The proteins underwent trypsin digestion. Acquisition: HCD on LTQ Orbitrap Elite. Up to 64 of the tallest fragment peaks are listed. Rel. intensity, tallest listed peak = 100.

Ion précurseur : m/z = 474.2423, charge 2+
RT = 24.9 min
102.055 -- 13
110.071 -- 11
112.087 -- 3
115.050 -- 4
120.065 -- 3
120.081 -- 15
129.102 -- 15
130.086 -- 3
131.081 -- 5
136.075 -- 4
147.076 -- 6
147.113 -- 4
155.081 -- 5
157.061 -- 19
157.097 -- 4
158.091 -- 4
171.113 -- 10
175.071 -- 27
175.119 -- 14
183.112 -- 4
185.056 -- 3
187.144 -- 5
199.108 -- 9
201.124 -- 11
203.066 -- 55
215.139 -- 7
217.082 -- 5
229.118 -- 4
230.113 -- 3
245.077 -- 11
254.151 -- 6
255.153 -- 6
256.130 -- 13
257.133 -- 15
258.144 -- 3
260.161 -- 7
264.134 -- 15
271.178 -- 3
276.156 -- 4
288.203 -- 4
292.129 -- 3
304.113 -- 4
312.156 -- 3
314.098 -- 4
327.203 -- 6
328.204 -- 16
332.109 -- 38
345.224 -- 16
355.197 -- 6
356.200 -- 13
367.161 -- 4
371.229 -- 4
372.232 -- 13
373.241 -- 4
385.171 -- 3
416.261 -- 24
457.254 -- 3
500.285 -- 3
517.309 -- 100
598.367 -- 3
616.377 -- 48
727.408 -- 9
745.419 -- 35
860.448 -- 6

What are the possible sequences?
SDEVTAGLR
Posterior probability: 0.99

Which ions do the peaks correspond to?
175.119: y1, 288.203: y2, 345.224: y3, 416.261: y4, 517.309: y5, 616.377: y6, 745.419: y7, 860.448: y8, 203.066: b2, 332.109: b3, 158.091: y1-NH3, 271.178: y2-NH3, 500.285: y5-NH3, 598.367: y6-H2O, 727.408: y7-H2O, 185.056: b2-H2O, 314.098: b3-H2O, 175.071: a2, 304.113: a3, 171.113: internal GL, 183.112: internal VT-H2O, 201.124: internal VT, 217.082: internal DE-CO, 229.118: internal EV, 230.113: internal TAG, 245.077: internal DE, 102.055: imm. E, 112.087: imm. R-NH3

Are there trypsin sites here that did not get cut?
Zero.

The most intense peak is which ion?
The signal at m/z 517.309 is annotated y5: the last 5 residues (TAGLR), charge 1+.

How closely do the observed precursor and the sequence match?
Theory gives m/z 474.2433; the error is then -2.0 ppm.

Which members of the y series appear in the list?
y1, y2, y3, y4, y5, y6, y7 and y8.